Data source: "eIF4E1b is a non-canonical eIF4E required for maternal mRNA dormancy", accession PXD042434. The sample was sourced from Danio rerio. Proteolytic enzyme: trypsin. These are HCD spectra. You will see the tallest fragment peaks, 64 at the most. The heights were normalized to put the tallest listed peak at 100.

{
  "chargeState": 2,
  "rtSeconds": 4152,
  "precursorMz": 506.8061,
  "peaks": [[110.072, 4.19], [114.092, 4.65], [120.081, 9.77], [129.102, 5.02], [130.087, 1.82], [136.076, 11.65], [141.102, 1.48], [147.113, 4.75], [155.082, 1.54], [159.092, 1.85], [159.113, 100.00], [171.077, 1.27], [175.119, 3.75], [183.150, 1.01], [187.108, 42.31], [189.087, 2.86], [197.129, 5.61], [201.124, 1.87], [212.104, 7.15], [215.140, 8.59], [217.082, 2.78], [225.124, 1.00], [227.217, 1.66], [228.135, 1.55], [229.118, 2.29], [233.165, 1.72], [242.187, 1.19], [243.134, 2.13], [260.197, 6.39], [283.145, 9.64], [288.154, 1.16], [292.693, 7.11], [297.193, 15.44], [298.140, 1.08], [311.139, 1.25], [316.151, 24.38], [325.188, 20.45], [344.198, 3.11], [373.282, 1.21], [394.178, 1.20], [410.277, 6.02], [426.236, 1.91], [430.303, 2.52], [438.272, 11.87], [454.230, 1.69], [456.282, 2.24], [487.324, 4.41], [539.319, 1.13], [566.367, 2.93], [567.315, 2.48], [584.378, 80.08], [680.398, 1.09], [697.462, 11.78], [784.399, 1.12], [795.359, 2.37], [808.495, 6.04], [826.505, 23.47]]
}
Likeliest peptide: SVEIPGGILK, probability 0.99
Monoisotopic mass: 1011.5964 Da
Backbone bonds with an ion: 8 of 9
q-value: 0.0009
Measured neutral mass: 1011.598 Da
Residues the ladder does not order: S1-V2
Peak labels: 159.11 a2 | 584.38 y6 | 187.11 b2 | 316.15 b3 | 826.51 y8 | 325.19 internal-IPGG | 438.27 internal-PGGIL | 697.46 y7 | 215.14 internal-EI-CO | 212.10 internal-PGG | 292.69 y6²⁺ | 260.20 y2 | 808.50 y8-H2O | 129.10 y1-H2O | 147.11 y1 | 487.32 y5 | 430.30 y4 | 229.12 internal-VE | 243.13 internal-EI | 201.12 internal-VE-CO | 130.09 y1-NH3 | 228.14 internal-GGI | 155.08 internal-PG | 373.28 y3 | 242.19 y2-H2O | 288.15 a3 | 298.14 b3-H2O | 225.12 internal-EI-H2O